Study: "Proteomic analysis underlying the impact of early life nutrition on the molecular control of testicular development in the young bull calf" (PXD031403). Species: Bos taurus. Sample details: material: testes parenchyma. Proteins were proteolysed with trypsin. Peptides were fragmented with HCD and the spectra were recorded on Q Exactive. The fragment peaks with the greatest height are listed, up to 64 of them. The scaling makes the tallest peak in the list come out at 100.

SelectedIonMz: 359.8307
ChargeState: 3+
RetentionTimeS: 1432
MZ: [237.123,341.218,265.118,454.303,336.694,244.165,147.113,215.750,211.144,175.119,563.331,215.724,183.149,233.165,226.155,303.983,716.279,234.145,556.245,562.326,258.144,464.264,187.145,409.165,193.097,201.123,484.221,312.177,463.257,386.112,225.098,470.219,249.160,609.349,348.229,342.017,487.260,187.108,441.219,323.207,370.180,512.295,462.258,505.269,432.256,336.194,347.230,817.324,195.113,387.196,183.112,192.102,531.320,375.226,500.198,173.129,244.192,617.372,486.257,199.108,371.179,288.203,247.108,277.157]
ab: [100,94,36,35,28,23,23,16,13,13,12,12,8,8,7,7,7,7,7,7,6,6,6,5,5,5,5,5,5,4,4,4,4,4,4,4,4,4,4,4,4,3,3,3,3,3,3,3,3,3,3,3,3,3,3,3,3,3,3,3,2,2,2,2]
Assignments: 175.119 y_1; 233.165 a_2; 716.279 y_5; 556.245 y_4; 409.165 y_6 2+; 312.177 y_2; 441.219 y_3; 817.324 y_6
Best hit: FLTC[+57.0215]DEHR, probability 90%
PTMs: carbamidomethylation on C4 | Chemical formula: C45H68N14O15S | Precursor error: -0.6 ppm | Intensity explained: 8% | Cleavages seen: 6 of 7